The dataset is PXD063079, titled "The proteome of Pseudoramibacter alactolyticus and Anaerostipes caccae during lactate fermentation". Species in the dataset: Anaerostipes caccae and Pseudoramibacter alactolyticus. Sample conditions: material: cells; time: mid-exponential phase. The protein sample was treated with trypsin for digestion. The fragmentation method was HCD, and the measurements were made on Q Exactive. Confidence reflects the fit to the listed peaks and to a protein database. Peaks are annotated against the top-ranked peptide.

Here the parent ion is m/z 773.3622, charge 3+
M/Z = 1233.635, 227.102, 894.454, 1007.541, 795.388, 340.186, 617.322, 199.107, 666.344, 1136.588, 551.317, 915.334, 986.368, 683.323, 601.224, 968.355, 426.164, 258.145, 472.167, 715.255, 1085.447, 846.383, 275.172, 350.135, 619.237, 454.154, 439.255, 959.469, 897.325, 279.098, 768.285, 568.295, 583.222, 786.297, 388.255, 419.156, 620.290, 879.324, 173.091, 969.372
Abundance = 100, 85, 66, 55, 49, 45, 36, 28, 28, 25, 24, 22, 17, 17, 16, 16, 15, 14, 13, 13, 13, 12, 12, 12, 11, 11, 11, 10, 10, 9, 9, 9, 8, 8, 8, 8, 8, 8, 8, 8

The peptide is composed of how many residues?
Peptide length = 20 residues.

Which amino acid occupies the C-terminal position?
That is lysine (K).

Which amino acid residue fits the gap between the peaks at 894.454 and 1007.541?
The step is 113.087; leucine or isoleucine (L/I) has residue mass 113.084 and matches it.

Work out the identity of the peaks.
173.09  a2
199.11  internal PE-CO
227.10  internal PE
258.15  y2-NH3
275.17  y2
279.10  internal YD
340.19  internal PEI
350.14  internal N[+0.9840]SF
388.26  y3
426.16  internal FYD
439.26  internal VPEI
472.17  b5-H2O
551.32  y4
568.30  internal PEIVE
617.32  y10^2
619.24  b6-H2O
666.34  y5
683.32  internal PEIVED
795.39  y6
894.45  y7
897.33  b8-H2O
915.33  b8
968.36  b9-H2O
986.37  b9
1007.54  y8
1085.45  b10
1136.59  y9
1233.64  y10

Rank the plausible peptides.
EASN[+0.9840]SFYDAVPEIVEDYLQK
Confidence: good, 90%
Could also be: none close

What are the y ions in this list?
y2, y3, y4, y5, y6, y7, y8, y9 and y10.